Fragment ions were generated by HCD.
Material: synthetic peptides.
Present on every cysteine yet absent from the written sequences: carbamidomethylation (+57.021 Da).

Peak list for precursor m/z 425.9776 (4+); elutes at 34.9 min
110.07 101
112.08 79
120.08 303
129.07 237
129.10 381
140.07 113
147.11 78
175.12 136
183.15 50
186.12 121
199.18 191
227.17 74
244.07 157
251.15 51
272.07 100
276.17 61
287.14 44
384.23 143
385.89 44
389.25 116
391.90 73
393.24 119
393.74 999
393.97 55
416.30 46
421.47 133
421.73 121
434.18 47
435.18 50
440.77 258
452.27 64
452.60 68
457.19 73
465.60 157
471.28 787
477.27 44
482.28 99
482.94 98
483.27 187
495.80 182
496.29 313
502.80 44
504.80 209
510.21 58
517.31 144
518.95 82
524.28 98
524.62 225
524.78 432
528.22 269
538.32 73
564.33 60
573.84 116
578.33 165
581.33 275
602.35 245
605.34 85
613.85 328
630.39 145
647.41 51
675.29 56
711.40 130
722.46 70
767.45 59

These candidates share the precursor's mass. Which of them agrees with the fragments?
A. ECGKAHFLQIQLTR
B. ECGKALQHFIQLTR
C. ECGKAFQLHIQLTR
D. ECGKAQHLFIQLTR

C, which is ECGKAFQLHIQLTR. Matches among the b and y ions: 11 for A, 11 for B, 15 for C and 11 for D.

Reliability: confident, 99%
Assigned peaks: 175.12 y1, 276.17 y2, 389.25 y3, 517.31 y4, 630.39 y5, 767.45 y6, 384.23 y6++, 440.77 y7++, 504.80 y8++, 578.33 y9++, 385.89 y9+++, 613.85 y10++, 452.27 y11+++, 471.28 y12+++, 524.62 y13+++, 186.12 y3-H2O++, 495.80 y8-H2O++, 496.29 y8-NH3++, 605.34 y10-NH3++, 272.07 b2-H2O, 457.19 b4-H2O, 528.22 b5-H2O, 675.29 b6-H2O, 421.47 parent-H2O++++, 421.73 parent-NH3++++, 251.15 int LH, 110.07 immonium H, 120.08 immonium F, 452.60 y11+++ isotope